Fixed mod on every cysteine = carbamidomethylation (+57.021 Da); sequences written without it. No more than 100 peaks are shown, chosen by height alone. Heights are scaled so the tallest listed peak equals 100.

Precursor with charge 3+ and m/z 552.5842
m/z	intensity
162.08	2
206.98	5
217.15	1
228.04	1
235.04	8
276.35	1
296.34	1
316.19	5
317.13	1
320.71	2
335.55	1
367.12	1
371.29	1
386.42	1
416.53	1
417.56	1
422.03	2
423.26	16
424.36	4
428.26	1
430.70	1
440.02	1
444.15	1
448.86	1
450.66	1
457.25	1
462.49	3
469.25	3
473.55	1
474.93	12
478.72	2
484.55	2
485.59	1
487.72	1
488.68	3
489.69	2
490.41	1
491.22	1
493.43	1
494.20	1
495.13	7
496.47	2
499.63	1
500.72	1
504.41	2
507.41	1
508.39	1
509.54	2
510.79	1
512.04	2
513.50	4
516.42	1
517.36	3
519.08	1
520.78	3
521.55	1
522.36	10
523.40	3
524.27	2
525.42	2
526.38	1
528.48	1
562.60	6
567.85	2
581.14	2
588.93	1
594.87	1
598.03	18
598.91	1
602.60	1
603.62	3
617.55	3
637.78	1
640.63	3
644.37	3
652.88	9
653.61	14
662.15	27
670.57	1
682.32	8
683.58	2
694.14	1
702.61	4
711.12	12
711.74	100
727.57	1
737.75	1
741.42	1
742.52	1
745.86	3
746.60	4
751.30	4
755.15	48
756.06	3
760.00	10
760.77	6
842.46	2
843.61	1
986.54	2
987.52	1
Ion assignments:
m/z 423.26: y3 +FTR
m/z 522.36: y4 +V
m/z 682.32: y5 +C
m/z 986.54: y8 +GSC
m/z 598.03: y10 2+ +AH
m/z 662.15: y11 2+ +Q
m/z 711.74: y12 2+ +V
m/z 474.93: y12 3+
m/z 755.15: y13 2+ +S
m/z 235.04: b2 +FS
m/z 567.85: b10 2+
m/z 617.55: b11 2+ +V
m/z 652.88: y11-H2O 2+
m/z 316.19: b3-H2O
m/z 424.36: y3 iso1
m/z 523.40: y4 iso1
m/z 987.52: y8 iso1
Likeliest peptide: FSVQAHGSCCVFTR, probability 0.99
Elemental formula: C70H106N22O21S2
Precursor error: -2.2 ppm
Matched intensity: 60%
Bond coverage: 8 of 13
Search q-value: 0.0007
Organism: Gallus gallus

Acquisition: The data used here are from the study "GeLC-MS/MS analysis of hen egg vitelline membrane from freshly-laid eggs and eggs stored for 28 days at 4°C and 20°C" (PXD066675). Source species: Gallus gallus. Conditions of this sample: strain: Lohmann Tradition laying hens; material: egg vitelline membrane; time: 28 days storage; treatment: storage at 4 °C. The proteins were cleaved with trypsin. The mass spectrometer was LTQ Orbitrap Velos. Fragment m/z values are accurate only to about 0.5.